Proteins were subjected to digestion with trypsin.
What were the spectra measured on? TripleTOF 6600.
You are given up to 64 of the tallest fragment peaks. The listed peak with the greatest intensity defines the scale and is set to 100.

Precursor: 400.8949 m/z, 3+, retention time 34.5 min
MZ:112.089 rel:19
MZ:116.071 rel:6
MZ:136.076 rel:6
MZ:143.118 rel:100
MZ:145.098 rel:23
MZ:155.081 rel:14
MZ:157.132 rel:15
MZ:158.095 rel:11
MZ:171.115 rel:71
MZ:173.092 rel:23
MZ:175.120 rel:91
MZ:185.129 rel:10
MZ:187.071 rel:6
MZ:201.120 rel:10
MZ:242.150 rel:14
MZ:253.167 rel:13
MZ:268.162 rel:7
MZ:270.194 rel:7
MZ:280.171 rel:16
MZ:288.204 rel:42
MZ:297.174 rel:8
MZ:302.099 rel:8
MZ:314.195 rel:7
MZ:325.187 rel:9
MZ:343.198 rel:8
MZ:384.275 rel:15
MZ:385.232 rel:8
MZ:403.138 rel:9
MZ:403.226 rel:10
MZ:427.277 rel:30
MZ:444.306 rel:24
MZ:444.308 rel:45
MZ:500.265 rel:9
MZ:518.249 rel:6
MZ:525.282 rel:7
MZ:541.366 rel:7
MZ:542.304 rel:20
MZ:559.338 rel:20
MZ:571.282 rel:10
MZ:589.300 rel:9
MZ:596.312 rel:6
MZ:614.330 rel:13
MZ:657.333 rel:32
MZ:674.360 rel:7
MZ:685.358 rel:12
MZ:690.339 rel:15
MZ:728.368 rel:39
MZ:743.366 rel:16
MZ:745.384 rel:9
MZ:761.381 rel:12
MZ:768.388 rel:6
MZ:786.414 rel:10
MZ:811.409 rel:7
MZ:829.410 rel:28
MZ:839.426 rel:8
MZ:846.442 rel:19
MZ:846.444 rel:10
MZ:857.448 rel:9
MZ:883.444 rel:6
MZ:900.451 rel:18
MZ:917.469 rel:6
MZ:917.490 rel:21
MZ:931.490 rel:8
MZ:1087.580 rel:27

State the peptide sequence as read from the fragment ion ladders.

The 3+ precursor ion, m/z 400.8949, has neutral mass 1199.663 Da.

y series, read from the C-terminus, starting from water plus a proton (19.018):
y1 175.120: +156.102 = R
y3 444.306: +269.186 = possibly L/I + R
y4 559.338: +115.032 = D
y5 674.360: +115.022 = D
y6 745.384: +71.024 = A
y7 846.442: +101.058 = T
y8 917.490: +71.048 = A
y10 1087.580: +170.090 = possibly A + V, or G + L/I
Delta mass, final y ion to intact peptide (MH+): 113.09 = L/I

Together the steps give L[170.090 Da]ATADD[269.186 Da]R, with each open stretch written as its mass. Leu and Ile weigh the same, so both are written L.

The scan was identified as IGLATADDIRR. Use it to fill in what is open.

GL weighs 170.106, for the gap of 170.090.
IR weighs 269.185, for the gap of 269.186.
The whole peptide comes to 1199.662 Da, against 1199.663 measured.

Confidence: very strong, 99%
Annotated peaks: 143.12 is a2, 175.12 is y1, 171.12 is b2, 728.37 is y6-NH3, 657.33 is y5-NH3, 427.28 is y3-NH3, 829.41 is y7-NH3, 1087.58 is y10, 444.31 is y3, 145.10 is int AT-CO, 173.09 is int AT, 917.49 is y8, 542.30 is y4-NH3, 559.34 is y4, 846.44 is y7, 112.09 is immonium R-NH3, 900.45 is y8-NH3, 280.17 is y4^2, 157.13 is int LA-CO, 155.08 is int AT-H2O, 242.15 is int GLA, 158.10 is y1-NH3, 185.13 is int LA, 745.38 is y6, 302.10 is int ADD, 343.20 is int GLAT, 674.36 is y5, 270.19 is int IR, 314.20 is y2-NH3, 187.07 is int AD